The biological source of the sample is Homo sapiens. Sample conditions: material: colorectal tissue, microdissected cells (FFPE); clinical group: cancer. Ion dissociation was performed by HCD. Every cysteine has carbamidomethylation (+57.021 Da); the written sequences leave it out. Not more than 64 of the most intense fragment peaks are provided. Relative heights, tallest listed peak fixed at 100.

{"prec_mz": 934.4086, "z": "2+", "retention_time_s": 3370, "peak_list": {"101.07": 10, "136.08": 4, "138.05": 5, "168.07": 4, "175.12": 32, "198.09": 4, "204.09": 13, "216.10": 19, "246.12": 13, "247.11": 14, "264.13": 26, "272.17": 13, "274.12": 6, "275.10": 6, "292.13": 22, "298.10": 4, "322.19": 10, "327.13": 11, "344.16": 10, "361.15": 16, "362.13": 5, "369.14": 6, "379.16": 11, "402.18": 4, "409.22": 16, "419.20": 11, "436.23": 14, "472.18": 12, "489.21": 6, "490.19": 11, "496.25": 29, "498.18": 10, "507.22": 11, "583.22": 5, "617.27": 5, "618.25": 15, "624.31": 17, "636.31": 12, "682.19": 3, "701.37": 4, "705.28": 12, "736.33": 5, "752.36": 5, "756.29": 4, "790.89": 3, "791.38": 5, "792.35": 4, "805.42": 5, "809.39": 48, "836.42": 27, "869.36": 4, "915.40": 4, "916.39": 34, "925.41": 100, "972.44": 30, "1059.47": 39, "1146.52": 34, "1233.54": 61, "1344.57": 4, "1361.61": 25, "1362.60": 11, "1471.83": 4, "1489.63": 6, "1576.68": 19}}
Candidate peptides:
  QYSQQSSSYGQQSSFR [99%]
Mods: none | Mass error: -5.7 ppm | Bond coverage: 14 of 15 | Neutral mass: 1866.803 Da | Order not shown by the fragments: Q1-Y2
Peak annotations: a1 at 101.07 | Imm-Y at 136.08 | y1 at 175.12 | internal SQ-H2O at 198.09 | internal SQ at 216.10 | a2 at 264.13 | b2-H2O at 274.12 | b2-NH3 at 275.10 | b2 at 292.13 | y2 at 322.19 | internal SQQ at 344.16 | b3-H2O at 361.15 | b3-NH3 at 362.13 | b3 at 379.16 | y3 at 409.22 | b4-H2O at 489.21 | b4-NH3 at 490.19 | y4 at 496.25 | b4 at 507.22 | y11(2+) at 617.27 | b5-NH3 at 618.25 | y5 at 624.31 | b6-NH3 at 705.28 | y13-H2O(2+) at 736.33 | y6 at 752.36 | y7-H2O at 791.38 | y7-NH3 at 792.35 | y7 at 809.39 | prec-H2O(2+) at 925.41 | y8 at 972.44 | y9 at 1059.47 | y10 at 1146.52 | y11 at 1233.54 | y12-NH3 at 1344.57 | y12 at 1361.61 | y13 at 1489.63 | y14 at 1576.68